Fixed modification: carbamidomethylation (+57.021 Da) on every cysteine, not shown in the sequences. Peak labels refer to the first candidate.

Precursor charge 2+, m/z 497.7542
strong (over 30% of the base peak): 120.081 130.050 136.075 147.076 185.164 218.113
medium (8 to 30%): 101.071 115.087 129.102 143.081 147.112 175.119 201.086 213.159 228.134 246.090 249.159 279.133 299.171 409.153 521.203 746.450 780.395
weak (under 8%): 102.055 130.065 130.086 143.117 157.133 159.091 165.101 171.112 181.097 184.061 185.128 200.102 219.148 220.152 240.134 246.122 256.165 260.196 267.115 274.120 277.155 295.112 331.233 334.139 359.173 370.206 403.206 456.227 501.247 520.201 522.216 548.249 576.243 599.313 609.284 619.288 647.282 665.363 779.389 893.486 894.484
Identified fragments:
147.08	y1 +Q
218.11	y2 +A
143.08	b2 +AA
256.17	b3 +L
370.21	b4 +N
501.25	b5 +M
130.05	y1-NH3
200.10	y2-H2O
201.09	y2-NH3
647.28	b6-NH3
115.09	a2
157.13	AL-CO internal
185.13	AL internal
228.13	LN internal
246.09	NM internal
249.16	YI-CO internal
267.12	MY-CO internal
277.16	YI internal
295.11	MY internal
299.17	ALN internal
359.17	LNM internal
409.15	NMY internal
101.07	immonium Q
136.08	immonium Y
Peptide: AALNMYIAQ
Confidence: 0.99
Modified residues: none
Formula: C44H71N11O13S
Matched intensity: 55%
Neutral mass: 993.494 Da
Termini: one end was not made by the enzyme
Order taken from the database: Y6-I7

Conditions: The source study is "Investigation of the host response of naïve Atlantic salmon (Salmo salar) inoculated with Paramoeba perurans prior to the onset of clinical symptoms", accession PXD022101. Organism(s): Salmo salar. Experimental condition: material: blood serum. Proteins were cut into peptides with trypsin. How were the spectra acquired? On Q Exactive, using HCD.